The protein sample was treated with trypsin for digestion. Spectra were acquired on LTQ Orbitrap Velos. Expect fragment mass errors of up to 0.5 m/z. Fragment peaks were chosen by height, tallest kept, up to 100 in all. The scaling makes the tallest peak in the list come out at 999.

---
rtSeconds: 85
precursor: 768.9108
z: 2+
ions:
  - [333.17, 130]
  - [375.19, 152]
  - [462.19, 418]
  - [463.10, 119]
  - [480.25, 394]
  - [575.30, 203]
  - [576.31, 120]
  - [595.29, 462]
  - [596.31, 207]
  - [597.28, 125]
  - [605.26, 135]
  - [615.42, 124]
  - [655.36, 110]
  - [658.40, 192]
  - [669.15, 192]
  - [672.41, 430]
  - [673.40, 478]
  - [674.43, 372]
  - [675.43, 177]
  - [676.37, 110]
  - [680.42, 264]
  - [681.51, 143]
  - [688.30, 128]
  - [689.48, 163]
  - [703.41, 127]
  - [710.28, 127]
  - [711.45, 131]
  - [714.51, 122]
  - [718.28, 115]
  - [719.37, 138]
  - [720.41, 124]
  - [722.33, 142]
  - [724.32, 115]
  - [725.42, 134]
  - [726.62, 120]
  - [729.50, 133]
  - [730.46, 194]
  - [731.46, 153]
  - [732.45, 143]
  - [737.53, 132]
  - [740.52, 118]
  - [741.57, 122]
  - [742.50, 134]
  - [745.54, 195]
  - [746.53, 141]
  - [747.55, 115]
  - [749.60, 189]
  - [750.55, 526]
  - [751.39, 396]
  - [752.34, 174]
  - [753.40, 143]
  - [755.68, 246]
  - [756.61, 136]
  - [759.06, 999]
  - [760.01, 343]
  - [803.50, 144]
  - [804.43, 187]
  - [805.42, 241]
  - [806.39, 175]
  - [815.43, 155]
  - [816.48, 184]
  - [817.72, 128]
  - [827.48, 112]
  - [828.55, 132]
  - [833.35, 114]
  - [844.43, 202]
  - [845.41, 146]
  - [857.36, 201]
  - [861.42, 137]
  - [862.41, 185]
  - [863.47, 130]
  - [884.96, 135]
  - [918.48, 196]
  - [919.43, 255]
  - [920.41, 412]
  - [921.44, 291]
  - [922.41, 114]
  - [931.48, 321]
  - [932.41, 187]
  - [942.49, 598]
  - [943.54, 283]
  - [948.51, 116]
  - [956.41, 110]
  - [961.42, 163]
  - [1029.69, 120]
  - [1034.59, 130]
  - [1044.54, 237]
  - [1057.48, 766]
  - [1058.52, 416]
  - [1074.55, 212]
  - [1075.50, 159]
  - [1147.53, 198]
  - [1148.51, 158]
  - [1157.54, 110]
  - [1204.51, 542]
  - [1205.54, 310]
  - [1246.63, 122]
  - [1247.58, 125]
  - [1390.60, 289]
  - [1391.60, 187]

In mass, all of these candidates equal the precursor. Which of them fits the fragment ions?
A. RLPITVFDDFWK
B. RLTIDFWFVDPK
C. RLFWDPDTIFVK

A, i.e. RLPITVFDDFWK.

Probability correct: 99%
Identified fragments: 333.17 y2 | 595.29 y4 | 710.28 y5 | 857.36 y6 | 956.41 y7 | 1057.48 y8 | 680.42 b6 | 827.48 b7 | 942.49 b8 | 1204.51 b10 | 1390.60 b11 | 462.19 y3-H2O or b4-H2O | 480.25 y3 or b4 | 596.31 y4 isotope | 681.51 b6 isotope | 943.54 b8 isotope | 1058.52 y8 isotope | 1205.54 b10 isotope | 1391.60 b11 isotope